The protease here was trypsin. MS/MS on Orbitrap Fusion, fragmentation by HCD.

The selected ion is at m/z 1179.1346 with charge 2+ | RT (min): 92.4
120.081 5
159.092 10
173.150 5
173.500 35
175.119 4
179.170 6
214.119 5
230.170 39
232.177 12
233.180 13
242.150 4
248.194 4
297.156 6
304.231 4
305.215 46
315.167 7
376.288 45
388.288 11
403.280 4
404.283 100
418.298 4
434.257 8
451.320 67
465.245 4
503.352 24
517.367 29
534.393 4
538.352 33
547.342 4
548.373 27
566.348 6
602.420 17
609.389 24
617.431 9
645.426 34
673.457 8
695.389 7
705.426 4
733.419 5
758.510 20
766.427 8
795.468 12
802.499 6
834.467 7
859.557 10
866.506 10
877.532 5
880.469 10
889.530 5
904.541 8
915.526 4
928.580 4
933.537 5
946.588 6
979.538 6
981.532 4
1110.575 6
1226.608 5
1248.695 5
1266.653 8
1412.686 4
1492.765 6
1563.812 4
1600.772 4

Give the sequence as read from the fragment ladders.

The precursor has m/z 1179.1346 and charge 2+, which gives a neutral mass of 2356.255 Da.

From a start of water plus a proton (19.018), the y ions read from the C-terminal end:
y1 451.320: +432.302 = K(+304.21)
y2 538.352: +87.032 = S
y3 609.389: +71.037 = A
y4 795.468: +186.079 = W
y5 866.506: +71.038 = A
y6 981.532: +115.026 = D
y7 1110.575: +129.043 = E
Whole peptide (MH+) minus the last y ion: 1246.69 = a gap (residues unknown)

Here is the b series, read from the N-terminus and starting from a proton (1.007):
b1 404.283: +403.276 = V with the terminal +304.21
b2 517.367: +113.084 = L/I
b3 645.426: +128.059 = Q
b4 758.510: +113.084 = L/I
b5 859.557: +101.047 = T
b6 946.588: +87.031 = S

Across the two ladders, b 946.588 to the complement of y 1110.575: 301.11 = possibly D + W (order not shown)

Reading, N- to C-terminus: [TMTpro]-VLQLTS[301.11]EDAWASK[TMTpro] (unresolved stretches are given as masses). Any L could be I.

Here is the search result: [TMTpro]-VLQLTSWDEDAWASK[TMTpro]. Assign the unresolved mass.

Gap 301.11 -> WD (301.106)
The whole peptide comes to 2356.256 Da, against 2356.255 measured.

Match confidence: 99%
Peak assignments:
451.32 y1
538.35 y2
609.39 y3
795.47 y4
866.51 y5
981.53 y6
1110.58 y7
404.28 b1
517.37 b2
645.43 b3
758.51 b4
859.56 b5
946.59 b6
928.58 b6-H2O
376.29 a1
617.43 a3
242.15 int LQ
159.09 Imm-W
305.22 intact tag
Likely also present: [TMTpro]-VVVAESFDDIVNAEDK[TMTpro], charge 2, m/z 1179.64; its peaks: b2 503.35, y2 566.35, b3 602.42, b4 673.46, y3 695.39, y4 766.43, b5 802.50, y5 880.47, b6 889.53, y6 979.54, b9 1266.65